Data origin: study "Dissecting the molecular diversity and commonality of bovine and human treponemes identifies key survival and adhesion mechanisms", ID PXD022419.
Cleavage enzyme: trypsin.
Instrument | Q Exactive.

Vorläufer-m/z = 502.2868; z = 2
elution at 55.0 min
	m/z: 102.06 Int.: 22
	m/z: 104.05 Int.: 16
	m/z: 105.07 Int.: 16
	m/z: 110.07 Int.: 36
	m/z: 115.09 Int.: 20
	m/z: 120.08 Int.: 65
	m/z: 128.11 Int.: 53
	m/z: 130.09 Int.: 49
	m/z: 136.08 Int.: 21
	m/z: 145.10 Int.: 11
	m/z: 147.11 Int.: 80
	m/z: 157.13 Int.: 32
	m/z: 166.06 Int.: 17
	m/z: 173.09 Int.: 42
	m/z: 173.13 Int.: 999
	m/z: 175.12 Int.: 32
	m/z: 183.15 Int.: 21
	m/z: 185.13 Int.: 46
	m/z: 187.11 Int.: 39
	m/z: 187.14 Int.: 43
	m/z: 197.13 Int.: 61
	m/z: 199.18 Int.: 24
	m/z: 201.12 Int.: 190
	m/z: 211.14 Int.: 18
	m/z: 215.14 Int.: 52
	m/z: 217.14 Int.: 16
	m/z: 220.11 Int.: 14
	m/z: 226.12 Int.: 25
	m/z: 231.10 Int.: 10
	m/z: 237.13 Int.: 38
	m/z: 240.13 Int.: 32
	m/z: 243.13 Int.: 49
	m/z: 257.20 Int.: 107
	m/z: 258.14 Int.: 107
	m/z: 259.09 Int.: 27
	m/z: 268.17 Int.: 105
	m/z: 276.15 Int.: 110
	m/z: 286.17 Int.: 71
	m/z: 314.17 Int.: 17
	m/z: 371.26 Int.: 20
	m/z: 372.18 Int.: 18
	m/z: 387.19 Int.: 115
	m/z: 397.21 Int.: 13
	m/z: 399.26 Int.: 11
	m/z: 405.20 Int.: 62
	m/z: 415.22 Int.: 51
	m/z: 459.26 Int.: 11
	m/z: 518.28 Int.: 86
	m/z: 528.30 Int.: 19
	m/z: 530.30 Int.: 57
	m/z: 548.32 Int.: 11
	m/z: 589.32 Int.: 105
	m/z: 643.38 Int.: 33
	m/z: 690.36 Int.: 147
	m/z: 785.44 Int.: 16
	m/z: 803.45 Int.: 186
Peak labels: y1+ 147.11, y2+ 276.15, y3+ 405.20, y4+ 518.28, y5+ 589.32, y6+ 690.36, y7+ 803.45, b2+ 201.12, y1-NH3+ 130.09, y2-H2O+ 258.14, y3-H2O+ 387.19, y7-H2O+ 785.44, a2+ 173.13, TA-CO internal 145.10, AL-CO internal 157.13, TA internal 173.09, AL internal 185.13, LT-CO internal 187.14, LT-H2O internal 197.13, LT internal 215.14, EE-CO internal 231.10, LE internal 243.13, EE internal 259.09, LTA-H2O internal 268.17, LTA internal 286.17, ALE internal 314.17, LEE internal 372.18, ILTA internal 399.26, TALE internal 415.22, immonium E 102.06
Call: SILTALEEK [very strong, 99%]
Mods: none | Bond coverage: 7 of 8 | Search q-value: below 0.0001 | Protein: Transglutaminase-like domain-containing protein (HMPREF9195_01488, A0AA87NLS9) | Observed mass: 1002.559 Da | Order not shown by the fragments: S1-I2